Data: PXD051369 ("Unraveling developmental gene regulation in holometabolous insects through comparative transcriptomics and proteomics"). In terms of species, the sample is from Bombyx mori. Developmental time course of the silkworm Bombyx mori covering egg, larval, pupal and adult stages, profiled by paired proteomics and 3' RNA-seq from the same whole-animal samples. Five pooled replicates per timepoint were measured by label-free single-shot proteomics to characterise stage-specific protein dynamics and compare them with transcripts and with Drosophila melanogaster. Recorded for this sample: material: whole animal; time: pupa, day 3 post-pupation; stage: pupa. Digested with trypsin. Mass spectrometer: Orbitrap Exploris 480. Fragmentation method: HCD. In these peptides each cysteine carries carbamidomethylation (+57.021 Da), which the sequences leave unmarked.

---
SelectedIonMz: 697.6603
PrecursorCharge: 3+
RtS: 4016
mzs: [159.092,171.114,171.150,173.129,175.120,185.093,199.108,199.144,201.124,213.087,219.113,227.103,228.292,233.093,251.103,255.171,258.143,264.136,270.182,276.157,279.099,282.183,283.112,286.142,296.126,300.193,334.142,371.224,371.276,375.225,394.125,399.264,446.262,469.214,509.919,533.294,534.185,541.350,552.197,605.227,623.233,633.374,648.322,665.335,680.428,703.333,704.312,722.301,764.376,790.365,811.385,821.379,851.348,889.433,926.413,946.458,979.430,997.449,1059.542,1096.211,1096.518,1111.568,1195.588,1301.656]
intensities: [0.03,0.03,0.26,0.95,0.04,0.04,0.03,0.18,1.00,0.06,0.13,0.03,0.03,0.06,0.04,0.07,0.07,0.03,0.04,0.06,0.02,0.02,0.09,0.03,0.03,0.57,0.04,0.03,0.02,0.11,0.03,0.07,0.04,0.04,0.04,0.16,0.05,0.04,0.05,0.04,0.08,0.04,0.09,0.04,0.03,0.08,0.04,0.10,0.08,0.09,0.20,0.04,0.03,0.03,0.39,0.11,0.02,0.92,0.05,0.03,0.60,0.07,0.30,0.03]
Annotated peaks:
175.120  y1
469.214  y3
703.333  y5
790.365  y6
889.433  y7
946.458  y8
1059.542  y9
1301.656  y12
764.376  y14++
251.103  b2
233.093  b2-H2O
334.142  b3-H2O
Hits:
1. YSTPDPEGGQLGVSPHMYR - 0.90
Chemical formula: C91H135N25O30S
Error: +3.0 ppm
Share of listed intensity explained: 8%
Bonds covered: 10 of 18
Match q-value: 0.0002
From protein: Ubiquitin carboxyl-terminal hydrolase (A0A8R2AHL9)
Position in protein: 387-405